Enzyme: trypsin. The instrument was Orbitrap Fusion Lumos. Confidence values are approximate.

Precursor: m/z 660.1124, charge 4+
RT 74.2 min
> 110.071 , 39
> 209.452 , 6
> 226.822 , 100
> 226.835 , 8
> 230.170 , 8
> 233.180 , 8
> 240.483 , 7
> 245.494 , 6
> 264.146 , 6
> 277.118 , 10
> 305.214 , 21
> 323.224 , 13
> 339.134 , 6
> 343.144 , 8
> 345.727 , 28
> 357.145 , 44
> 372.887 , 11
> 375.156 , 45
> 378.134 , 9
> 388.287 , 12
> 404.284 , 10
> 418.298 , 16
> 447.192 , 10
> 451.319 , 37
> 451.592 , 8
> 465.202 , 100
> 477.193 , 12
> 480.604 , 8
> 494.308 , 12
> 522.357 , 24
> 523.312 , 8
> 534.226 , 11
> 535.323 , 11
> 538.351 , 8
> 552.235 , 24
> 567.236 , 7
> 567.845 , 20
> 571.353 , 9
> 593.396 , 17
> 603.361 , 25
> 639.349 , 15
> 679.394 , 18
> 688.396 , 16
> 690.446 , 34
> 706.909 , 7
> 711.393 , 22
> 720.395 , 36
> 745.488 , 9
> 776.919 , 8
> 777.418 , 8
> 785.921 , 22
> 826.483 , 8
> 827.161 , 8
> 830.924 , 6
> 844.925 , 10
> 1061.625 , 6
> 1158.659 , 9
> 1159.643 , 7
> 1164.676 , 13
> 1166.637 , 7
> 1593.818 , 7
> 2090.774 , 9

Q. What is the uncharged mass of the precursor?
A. Evaluating 4 × (m/z − 1.00728) gives 2636.420 Da.

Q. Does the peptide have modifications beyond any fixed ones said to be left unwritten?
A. Yes, this peptide carries a TMTpro tag on the N-terminus, a TMTpro tag on K1, oxidation on M6 and a TMTpro tag on K15.

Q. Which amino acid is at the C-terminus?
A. Lysine [K].

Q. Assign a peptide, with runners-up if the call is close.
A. (tmtpro)-K(tmtpro)SYFAM(ox)SMFETPAAK(tmtpro) (95%)

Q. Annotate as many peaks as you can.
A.
- 451.319: y1
- 720.395: b7++
- 690.446: y4
- 345.727: y4++
- 603.361: b5++
- 522.357: y2
- 785.921: b8++
- 711.393: b7-H2O++
- 305.214: tag ion
- 567.845: b4++
- 593.396: y3
- 494.308: b3++
- 777.418: b8-H2O++ iso1
- 776.919: b8-H2O++

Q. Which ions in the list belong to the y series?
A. y1, y2, y3 and y4.